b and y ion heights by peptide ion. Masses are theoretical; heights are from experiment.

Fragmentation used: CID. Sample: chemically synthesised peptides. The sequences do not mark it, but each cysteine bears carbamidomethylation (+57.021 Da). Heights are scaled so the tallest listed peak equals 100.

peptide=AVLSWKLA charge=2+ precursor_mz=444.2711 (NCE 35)
171.113 : 35 (b2)
203.139 : 7 (y2)
284.197 : 17 (b3)
331.234 : 7 (y3)
343.205 : 3 (b6 2+)
359.218 : 45 (y6 2+)
371.229 : 12 (b4)
399.747 : 12 (b7 2+)
408.753 : 4 (y7 2+)
517.313 : 19 (y4)
557.308 : 4 (b5)
604.345 : 50 (y5)
685.403 : 10 (b6)
717.429 : 100 (y6)
798.487 : 17 (b7)

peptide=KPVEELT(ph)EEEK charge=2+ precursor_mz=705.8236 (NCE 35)
226.155 : 5 (b2)
276.155 : 12 (y2)
325.223 : 3 (b3)
405.198 : 3 (y3)
454.266 : 3 (b4)
534.241 : 15 (y4)
543.716 : 1 (y8 2+)
583.309 : 9 (b5)
593.250 : 19 (y9 2+)
641.776 : 10 (y10 2+)
696.393 : 100 (b6)
828.339 : 3 (y6)
877.407 : 2 (b7)
957.381 : 2 (y7)
1006.449 : 3 (b8)
1086.424 : 5 (y8)
1135.492 : 9 (b9)
1185.492 : 17 (y9)
1264.534 : 5 (b10)
1282.545 : 7 (y10)

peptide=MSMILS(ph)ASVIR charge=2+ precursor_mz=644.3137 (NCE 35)
219.080 : 8 (b2)
273.174 : 1 (y5 2+)
288.203 : 37 (y2)
350.120 : 34 (b3)
356.673 : 2 (y6 2+)
387.271 : 39 (y3)
413.215 : 33 (y7 2+)
463.204 : 43 (b4)
469.757 : 5 (y8 2+)
474.303 : 60 (y4)
535.277 : 53 (y9 2+)
545.341 : 34 (y5)
576.288 : 35 (b5)
578.793 : 16 (y10 2+)
712.339 : 96 (y6)
743.287 : 4 (b6)
814.324 : 5 (b7)
825.423 : 100 (y7)
901.356 : 11 (b8)
938.507 : 36 (y8)
1000.424 : 6 (b9)
1069.547 : 12 (y9)
1113.508 : 14 (b10)
1156.580 : 7 (y10)

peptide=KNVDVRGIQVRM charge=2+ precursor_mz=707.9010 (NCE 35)
306.159 : 2 (y2)
342.214 : 2 (b3)
356.709 : 1 (b6 2+)
405.228 : 5 (y3)
430.250 : 2 (y7 2+)
457.241 : 15 (b4)
479.784 : 100 (y8 2+)
505.791 : 2 (b9 2+)
533.286 : 3 (y4)
537.298 : 5 (y9 2+)
555.325 : 4 (b10 2+)
556.309 : 2 (b5)
586.832 : 2 (y10 2+)
633.375 : 36 (b11 2+)
643.854 : 9 (y11 2+)
646.370 : 3 (y5)
703.392 : 4 (y6)
712.410 : 1 (b6)
769.432 : 2 (b7)
859.493 : 4 (y7)
882.516 : 4 (b8)
958.561 : 21 (y8)
1010.574 : 3 (b9)
1073.588 : 1 (y9)
1109.643 : 2 (b10)
1286.700 : 2 (y11)

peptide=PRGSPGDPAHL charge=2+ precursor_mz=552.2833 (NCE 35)
254.161 : 1 (b2)
269.161 : 17 (y2)
340.198 : 1 (y3)
397.196 : 2 (y8 2+)
398.215 : 4 (b4)
418.206 : 3 (b9 2+)
437.251 : 78 (y4)
486.736 : 70 (b10 2+)
495.267 : 20 (b5)
503.757 : 3 (y10 2+)
552.289 : 1 (b6)
667.316 : 100 (b7)
706.352 : 2 (y7)
835.406 : 26 (b9)
850.405 : 3 (y9)
972.465 : 2 (b10)

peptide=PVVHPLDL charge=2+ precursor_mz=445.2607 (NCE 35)
132.102 : 2 (y1)
197.128 : 10 (b2)
247.129 : 19 (y2)
265.658 : 3 (b5 2+)
296.197 : 3 (b3)
322.200 : 12 (b6 2+)
379.713 : 100 (b7 2+)
433.256 : 36 (b4)
457.266 : 41 (y4)
530.309 : 2 (b5)
594.325 : 3 (y5)
643.393 : 29 (b6)
693.393 : 26 (y6)
758.420 : 14 (b7)
792.461 : 5 (y7)